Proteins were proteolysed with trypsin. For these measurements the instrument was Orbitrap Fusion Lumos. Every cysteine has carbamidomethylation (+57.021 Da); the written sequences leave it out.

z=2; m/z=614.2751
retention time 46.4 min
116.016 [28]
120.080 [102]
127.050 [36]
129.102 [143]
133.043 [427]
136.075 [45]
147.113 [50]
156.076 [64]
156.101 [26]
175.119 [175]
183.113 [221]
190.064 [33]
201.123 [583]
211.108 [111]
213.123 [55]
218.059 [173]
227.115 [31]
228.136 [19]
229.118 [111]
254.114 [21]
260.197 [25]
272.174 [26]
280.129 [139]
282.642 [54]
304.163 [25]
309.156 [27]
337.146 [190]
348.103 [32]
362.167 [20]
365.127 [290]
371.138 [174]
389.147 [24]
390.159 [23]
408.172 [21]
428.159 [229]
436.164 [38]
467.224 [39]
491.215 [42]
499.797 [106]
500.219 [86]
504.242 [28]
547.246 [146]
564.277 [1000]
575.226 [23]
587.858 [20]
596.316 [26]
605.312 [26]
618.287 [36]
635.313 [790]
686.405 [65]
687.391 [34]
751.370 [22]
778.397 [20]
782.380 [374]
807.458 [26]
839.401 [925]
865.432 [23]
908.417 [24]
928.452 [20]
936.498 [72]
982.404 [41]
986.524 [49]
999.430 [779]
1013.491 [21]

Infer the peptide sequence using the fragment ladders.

The uncharged mass of the precursor at m/z 614.2751 (2+) is 1226.536 Da.

y ions: C-terminus first, starting mass water plus a proton (19.018):
y1 175.119: +156.101 = R
y2 304.163: +129.044 = E
y3 467.224: +163.061 = Y
y4 564.277: +97.053 = P
y5 635.313: +71.036 = A
y6 782.380: +147.067 = F
y7 839.401: +57.021 = G
y8 999.430: +160.029 = C(+57.02)
From the last y ion to the intact peptide (MH+): 228.11 = possibly D + L/I, or E + V, or M + P

b ions in order from the N-terminus, measured from a proton (1.007):
b2 229.118: +228.111 = possibly D + L/I, or E + V, or M + P
b3 389.147: +160.029 = C(+57.02)

Partial sequence: {228.111}CGFAPYER.

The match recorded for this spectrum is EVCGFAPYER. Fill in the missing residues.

EV accounts for the 228.111 gap (calc. 228.111).
Calculated mass 1226.539 Da; observed 1226.536 Da.

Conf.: 99%
Identified fragments: Imm-F (120.080), Imm-C(cam) (133.043), Imm-Y (136.075), y(1) (175.119), int CG-CO (190.064), a(2) (201.123), b(2)-H2O (211.108), int CG (218.059), b(2) (229.118), y(2) (304.163), y(5)-H2O++ (309.156), int CGF (365.127), b(3)-H2O (371.138), b(3) (389.147), b(4)-H2O (428.159), int CGFA (436.164), y(3) (467.224), y(8)-H2O++ (491.215), y(8)++ (500.219), y(4)-NH3 (547.246), y(4) (564.277), b(5)-H2O (575.226), y(5)-NH3 (618.287), y(5) (635.313), y(6) (782.380), y(7) (839.401), y(8)-NH3 (982.404), y(8) (999.430)